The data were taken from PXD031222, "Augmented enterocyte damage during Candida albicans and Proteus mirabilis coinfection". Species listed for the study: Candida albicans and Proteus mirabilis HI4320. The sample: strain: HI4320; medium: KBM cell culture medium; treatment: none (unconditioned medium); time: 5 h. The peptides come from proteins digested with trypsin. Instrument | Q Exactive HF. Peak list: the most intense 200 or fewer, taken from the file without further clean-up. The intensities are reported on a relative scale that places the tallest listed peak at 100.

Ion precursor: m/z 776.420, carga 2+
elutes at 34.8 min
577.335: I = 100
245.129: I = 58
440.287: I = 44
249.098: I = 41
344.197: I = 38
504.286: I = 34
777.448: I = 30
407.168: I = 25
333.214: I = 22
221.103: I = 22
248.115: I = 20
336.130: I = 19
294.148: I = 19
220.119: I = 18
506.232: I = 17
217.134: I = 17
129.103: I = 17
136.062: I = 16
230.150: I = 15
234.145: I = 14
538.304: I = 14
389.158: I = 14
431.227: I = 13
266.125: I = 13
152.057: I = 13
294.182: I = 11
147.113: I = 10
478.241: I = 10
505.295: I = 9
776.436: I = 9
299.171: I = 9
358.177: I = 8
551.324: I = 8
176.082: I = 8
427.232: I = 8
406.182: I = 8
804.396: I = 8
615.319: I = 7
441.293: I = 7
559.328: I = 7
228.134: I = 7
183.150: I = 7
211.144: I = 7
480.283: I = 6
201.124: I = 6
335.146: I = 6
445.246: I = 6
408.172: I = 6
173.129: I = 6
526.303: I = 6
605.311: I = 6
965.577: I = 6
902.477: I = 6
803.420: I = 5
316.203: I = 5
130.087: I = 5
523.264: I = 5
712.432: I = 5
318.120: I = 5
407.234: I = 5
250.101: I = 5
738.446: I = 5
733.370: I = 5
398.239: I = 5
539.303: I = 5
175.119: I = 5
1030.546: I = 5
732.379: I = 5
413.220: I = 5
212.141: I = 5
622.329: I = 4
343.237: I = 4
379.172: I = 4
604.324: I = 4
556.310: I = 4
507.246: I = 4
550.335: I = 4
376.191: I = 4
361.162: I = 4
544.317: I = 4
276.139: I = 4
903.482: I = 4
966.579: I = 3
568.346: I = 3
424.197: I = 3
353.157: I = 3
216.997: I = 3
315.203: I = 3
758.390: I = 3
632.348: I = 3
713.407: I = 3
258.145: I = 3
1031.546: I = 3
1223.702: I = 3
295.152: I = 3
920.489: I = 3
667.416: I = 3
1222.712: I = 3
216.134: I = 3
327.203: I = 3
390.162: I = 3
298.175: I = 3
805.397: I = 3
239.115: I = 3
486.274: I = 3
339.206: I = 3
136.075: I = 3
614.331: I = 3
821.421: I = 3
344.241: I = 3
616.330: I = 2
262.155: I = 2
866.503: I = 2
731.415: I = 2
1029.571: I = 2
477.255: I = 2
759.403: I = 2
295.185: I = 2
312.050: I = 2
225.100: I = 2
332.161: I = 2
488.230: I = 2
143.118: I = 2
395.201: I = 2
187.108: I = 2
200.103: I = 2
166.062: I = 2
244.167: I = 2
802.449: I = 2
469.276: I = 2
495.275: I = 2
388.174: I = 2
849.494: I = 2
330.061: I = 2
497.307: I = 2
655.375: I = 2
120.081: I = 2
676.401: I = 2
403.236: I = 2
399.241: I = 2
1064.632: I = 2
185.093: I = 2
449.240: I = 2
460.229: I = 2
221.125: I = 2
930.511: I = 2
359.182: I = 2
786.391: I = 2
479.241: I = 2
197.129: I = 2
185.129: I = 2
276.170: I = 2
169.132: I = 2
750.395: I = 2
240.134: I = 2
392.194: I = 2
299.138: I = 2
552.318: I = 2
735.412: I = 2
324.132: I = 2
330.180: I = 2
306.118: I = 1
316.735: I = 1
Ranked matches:
1. QHSAVVQAVQPLM[+15.9949]K - very strong, 99%
Modified residues: oxidation on M13 | Molecular formula: C67H114N20O20S | Calculated monoisotopic mass: 1550.8239 Da | Explained intensity: 42% | Backbone bonds with an ion: 12 of 13 | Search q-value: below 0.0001 | Source protein: Ketol-acid reductoisomerase (NADP(+)) (ilvC, B4F1U6) | Species: Proteus mirabilis | Observed mass: 1550.825 Da
Fragment matches: 129.103 [y1-H2O+], 130.087 [y1-NH3+], 147.113 [y1+], 230.150 [y2-CH4SO+], 240.134 [int SAV-H2O], 248.115 [b2-H2O+], 249.098 [b2-NH3+], 250.101 [b2-NH3+ iso1], 258.145 [int SAV], 266.125 [b2+], 276.139 [y2-H2O+], 294.148 [y2+], 295.152 [y2+ iso1], 299.171 [int VQA], 327.203 [int VVQ], 335.146 [b3-H2O+], 336.130 [b3-NH3+], 343.237 [y3-CH4SO+], 353.157 [b3+], 358.177 [int PLM[+15.9949]], 359.182 [int PLM[+15.9949] iso1], 395.201 [int HSAV], 398.239 [int AVVQ], 399.241 [int AVVQ iso1], 406.182 [b4-H2O+], 407.168 [b4-NH3+], 407.234 [y3+], 408.172 [b4-NH3+ iso1], 424.197 [b4+], 427.232 [int QAVQ], 440.287 [y4-CH4SO+], 441.293 [y4-CH4SO+ iso1], 486.274 [y4-H2O+], 504.286 [y4+], 506.232 [b5-NH3+], 523.264 [b5+], 556.310 [y10-NH3++], 568.346 [y5-CH4SO+], 604.324 [b6-H2O+], 605.311 [b6-NH3+], 615.319 [y5-NH3+], 622.329 [b6+], 632.348 [y5+], 667.416 [y6-CH4SO+], 731.415 [y6+], 732.379 [b7-H2O+], 733.370 [b7-NH3+], 738.446 [y7-CH4SO+], 750.395 [b7+], 802.449 [y7+], 803.420 [b8-H2O+], 804.396 [b8-NH3+], 805.397 [b8-NH3+ iso1], 821.421 [b8+], 866.503 [y8-CH4SO+], 902.477 [b9-H2O+], 903.482 [b9-H2O+ iso1], 920.489 [b9+], 930.511 [y8+], 965.577 [y9-CH4SO+], 966.579 [y9-CH4SO+ iso1], 1029.571 [y9+], 1030.546 [b10-H2O+], 1031.546 [b10-H2O+ iso1], 1222.712 [y12-CH4SO+]